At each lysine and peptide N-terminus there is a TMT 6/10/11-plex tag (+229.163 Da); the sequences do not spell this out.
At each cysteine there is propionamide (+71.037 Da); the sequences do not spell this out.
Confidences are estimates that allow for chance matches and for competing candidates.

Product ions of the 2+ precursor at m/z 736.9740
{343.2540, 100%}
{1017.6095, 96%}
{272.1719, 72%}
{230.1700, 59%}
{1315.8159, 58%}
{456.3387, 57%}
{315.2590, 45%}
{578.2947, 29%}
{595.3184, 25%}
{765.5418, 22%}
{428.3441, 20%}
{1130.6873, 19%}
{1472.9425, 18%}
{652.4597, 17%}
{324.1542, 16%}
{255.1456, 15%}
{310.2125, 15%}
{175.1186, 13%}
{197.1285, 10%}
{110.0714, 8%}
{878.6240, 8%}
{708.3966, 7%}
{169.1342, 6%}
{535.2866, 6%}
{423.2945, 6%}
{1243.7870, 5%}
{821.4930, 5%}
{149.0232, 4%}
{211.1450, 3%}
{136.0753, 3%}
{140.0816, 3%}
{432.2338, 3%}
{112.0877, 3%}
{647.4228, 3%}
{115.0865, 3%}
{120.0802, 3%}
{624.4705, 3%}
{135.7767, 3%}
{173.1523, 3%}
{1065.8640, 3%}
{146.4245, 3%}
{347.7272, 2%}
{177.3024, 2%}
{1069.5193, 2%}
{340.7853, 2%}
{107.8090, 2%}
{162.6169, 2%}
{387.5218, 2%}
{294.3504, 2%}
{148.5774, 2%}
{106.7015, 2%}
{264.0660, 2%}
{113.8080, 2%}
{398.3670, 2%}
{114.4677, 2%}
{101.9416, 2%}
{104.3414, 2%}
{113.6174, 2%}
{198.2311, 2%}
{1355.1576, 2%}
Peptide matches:
* LIPVILPPEPR | 99%
Chemical formula: C68[13C]4H122N15[15N]O16 | Monoisotopic mass: 1471.9329 Da | Explained intensity: 82% | Observed mass: 1471.933 Da
Marked peaks:
175.1186  y1 +R
272.1719  y2 +P
595.3184  y5 +PPE
708.3966  y6 +L
821.4930  y7 +I
1017.6095  y9 +PV
1130.6873  y10 +I
343.2540  b1 +L
456.3387  b2 +I
652.4597  b4 +PV
765.5418  b5 +I
878.6240  b6 +L
255.1456  y2-NH3
578.2947  y5-NH3
315.2590  a1
428.3441  a2
1472.9425  parent
169.1342  int. PV-CO
197.1285  int. PV
211.1450  int. IP
310.2125  int. IPV
324.1542  int. PPE
423.2945  int. IPVI
112.0877  Imm-R-NH3
230.1700  tag ion

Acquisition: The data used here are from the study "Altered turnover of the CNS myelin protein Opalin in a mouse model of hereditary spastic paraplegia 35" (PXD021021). This one is from Mus musculus. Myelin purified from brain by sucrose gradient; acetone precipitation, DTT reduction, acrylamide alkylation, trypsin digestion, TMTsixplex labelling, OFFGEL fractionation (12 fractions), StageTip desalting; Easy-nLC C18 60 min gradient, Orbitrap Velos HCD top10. Conditions of this sample: material: brain myelin; mixed conditions: wild type and FA2H knockout at 6, 13 and 17 months. Protease for the digest: trypsin. Acquisition instrument: LTQ Orbitrap Velos. Note that fragments of known charge are reported as if singly charged.